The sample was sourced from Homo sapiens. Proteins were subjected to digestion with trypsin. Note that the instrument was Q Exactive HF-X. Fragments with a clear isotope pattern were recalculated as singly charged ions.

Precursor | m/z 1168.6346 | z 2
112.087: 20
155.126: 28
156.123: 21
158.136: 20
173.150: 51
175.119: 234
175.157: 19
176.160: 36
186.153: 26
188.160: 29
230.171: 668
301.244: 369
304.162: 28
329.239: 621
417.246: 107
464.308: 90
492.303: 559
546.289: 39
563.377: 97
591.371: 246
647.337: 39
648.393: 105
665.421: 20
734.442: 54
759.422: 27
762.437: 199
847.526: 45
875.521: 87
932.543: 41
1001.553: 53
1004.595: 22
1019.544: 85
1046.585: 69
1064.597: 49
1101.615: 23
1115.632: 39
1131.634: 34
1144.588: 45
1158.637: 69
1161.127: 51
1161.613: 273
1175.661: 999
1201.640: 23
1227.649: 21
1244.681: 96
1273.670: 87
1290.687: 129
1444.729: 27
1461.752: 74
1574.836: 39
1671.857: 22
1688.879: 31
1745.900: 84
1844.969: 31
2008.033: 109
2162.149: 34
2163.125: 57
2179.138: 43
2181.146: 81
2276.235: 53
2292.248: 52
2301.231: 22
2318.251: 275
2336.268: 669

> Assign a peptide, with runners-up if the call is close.
[TMT6plex]-VYVGNLGNN[Deamidated]GNK[TMT6plex]TELER (firm, 99%)

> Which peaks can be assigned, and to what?
112.087 immonium R-NH3 | 175.119 y1 | 230.171 cleaved tag | 301.244 a1 | 304.162 y2 | 329.239 b1 | 417.246 y3 | 464.308 a2 | 492.303 b2 | 546.289 y4 | 563.377 a3 | 591.371 b3 | 647.337 y5 | 648.393 b4 | 734.442 a5 | 762.437 b5 | 847.526 a6 | 875.521 b6 | 932.543 b7 | 1004.595 y6 | 1046.585 b8 | 1101.615 y7-NH3 | 1144.588 b9-NH3 | 1158.637 y8-NH3 | 1161.613 b9 | 1175.661 y8 | 1273.670 y9-NH3 | 1290.687 y9 | 1444.729 y11-NH3 | 1461.752 y11 | 1574.836 y12 | 1671.857 y13-NH3 | 1688.879 y13 | 1745.900 y14 | 1844.969 y15 | 2008.033 y16 | 2162.149 b16 | 2336.268 precursor

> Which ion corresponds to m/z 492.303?
The ion at m/z 492.303 is b2, corresponding to the first 2 residues (VY), charge 1+.

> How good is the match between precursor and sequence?
The m/z calculates to 1168.6342, so the error is +0.4 ppm.